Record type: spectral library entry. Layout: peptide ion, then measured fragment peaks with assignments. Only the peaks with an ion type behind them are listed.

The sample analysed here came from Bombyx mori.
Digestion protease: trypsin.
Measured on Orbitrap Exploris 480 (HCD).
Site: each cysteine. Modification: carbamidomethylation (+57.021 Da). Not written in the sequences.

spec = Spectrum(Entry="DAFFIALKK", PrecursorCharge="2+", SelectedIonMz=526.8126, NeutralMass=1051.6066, Mz=np.array([866.557,719.486,572.416,479.267,459.331,388.293,334.140,332.197,275.209,187.072,159.077,147.113,130.086,129.103,120.081]), relInt=np.array([10,24,20,5,19,6,14,13,14,17,30,13,6,30,100]), ann=["y7","y6","y5","internal AFFI","y4","y3","b3","internal FIA","y2","b2","a2","y1","y1-NH3","y1-H2O","imm F"])
How sure: 0.99

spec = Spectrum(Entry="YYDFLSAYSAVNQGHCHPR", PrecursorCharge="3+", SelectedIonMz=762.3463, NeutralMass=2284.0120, Mz=np.array([1496.684,1425.654,1262.586,1175.551,1104.514,1005.446,988.416,979.953,971.430,922.440,891.407,848.906,840.397,792.362,783.848,748.846,713.326,706.319,631.795,588.281,569.262,552.763,503.225,442.162,426.167,409.234,376.188,327.134,322.140,299.140,279.098,272.172,263.103,261.161,235.108,233.166,201.123,175.120]), relInt=np.array([7,17,33,20,23,45,8,18,6,11,19,18,6,42,8,16,21,14,18,10,16,7,8,56,14,15,12,22,9,100,11,48,21,7,17,10,6,21]), ann=["y13","y12","y11","y10","y9","y8","y8-NH3","y17(2+)","y17-NH3(2+)","y16(2+)","y7","y15(2+)","y15-NH3(2+)","y14(2+)","y14-NH3(2+)","y13(2+)","y12(2+)","y5","y11(2+)","y10(2+)","y4","y9(2+)","y8(2+)","b3","internal YDF","y3","internal DFL","b2","internal SAY","a2","internal YD","y2","internal DF","internal FL","internal AY","internal FL-CO","internal LS","y1"])
How sure: 0.99